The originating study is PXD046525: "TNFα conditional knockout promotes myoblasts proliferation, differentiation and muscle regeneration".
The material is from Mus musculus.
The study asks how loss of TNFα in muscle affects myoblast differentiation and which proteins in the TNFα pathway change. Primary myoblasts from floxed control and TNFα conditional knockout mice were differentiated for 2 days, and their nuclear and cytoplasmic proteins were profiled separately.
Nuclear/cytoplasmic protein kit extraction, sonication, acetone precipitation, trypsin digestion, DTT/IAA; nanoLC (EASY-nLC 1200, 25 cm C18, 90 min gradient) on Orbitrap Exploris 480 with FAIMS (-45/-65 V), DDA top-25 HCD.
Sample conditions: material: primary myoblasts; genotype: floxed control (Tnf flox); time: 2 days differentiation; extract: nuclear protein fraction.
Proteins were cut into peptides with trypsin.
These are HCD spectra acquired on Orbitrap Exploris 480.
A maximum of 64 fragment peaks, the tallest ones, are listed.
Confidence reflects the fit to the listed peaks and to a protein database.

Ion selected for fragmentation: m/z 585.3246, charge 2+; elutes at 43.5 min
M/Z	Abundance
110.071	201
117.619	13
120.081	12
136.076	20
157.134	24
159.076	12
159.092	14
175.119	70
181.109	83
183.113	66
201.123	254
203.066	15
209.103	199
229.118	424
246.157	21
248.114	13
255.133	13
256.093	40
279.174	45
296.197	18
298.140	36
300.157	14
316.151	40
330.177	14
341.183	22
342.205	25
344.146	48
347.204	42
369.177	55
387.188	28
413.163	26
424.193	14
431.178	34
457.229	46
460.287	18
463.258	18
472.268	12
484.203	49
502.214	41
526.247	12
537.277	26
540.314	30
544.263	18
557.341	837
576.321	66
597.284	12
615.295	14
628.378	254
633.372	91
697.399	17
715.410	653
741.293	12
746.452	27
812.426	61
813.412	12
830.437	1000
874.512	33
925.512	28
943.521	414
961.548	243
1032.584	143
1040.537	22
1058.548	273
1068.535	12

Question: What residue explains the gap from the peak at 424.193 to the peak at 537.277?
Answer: Delta = 113.084; match: leucine or isoleucine (L/I) (residue mass 113.084).

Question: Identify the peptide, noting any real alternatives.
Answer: HASQLPTLFR - 99%

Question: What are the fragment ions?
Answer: [(110.071, "imm H"), (120.081, "imm F"), (159.076, "internal AS"), (175.119, "y(1)"), (181.109, "a(2)"), (209.103, "b(2)"), (424.193, "b(4)"), (472.268, "y(8)-H2O++"), (537.277, "b(5)"), (576.321, "precursor-H2O++"), (633.372, "y(5)"), (746.452, "y(6)"), (874.512, "y(7)"), (961.548, "y(8)"), (1032.584, "y(9)")]
Likely co-fragmented peptide: LDIDSAPITAR/2 at m/z 586.32, with b(2) 229.118, y(2) 246.157, b(3) 342.205, y(3) 347.204, b(4) 457.229, y(4) 460.287, b(5) 544.263, y(5) 557.341, b(6) 615.295, y(6) 628.378, y(7) 715.410, y(8) 830.437, y(9) 943.521, y(10) 1058.548